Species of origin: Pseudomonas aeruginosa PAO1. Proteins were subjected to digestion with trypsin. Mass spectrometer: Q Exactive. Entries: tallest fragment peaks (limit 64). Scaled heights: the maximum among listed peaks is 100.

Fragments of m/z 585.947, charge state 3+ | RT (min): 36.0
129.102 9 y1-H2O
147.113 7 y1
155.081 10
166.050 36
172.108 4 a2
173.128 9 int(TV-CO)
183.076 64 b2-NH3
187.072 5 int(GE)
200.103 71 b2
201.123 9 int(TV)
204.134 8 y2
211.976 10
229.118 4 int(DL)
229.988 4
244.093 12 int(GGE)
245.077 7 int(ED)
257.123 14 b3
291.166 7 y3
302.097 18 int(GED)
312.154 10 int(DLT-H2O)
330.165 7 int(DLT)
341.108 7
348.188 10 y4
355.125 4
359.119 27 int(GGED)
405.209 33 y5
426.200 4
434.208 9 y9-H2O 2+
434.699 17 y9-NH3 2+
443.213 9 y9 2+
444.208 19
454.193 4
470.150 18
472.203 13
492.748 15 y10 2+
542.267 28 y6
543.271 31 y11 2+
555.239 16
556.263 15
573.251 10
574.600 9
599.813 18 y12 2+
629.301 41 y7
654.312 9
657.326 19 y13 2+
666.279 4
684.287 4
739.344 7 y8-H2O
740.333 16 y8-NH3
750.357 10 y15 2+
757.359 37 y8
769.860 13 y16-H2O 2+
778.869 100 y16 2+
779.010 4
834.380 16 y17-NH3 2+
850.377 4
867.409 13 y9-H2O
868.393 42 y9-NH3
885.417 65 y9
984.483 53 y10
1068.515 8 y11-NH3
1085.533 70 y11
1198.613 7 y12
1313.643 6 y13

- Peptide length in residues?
  18 residues in total.

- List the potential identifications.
  AQGGEDLTVQQSHGGSGK
Confidence: 99%

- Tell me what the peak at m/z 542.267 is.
  At m/z 542.267 the ion is y6, which denotes the last 6 residues (HGGSGK), charge 1+.

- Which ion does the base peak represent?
  m/z 778.869 = y16 2+; the last 16 residues (GGEDLTVQQSHGGSGK), charge 2+.

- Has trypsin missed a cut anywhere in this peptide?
  Zero.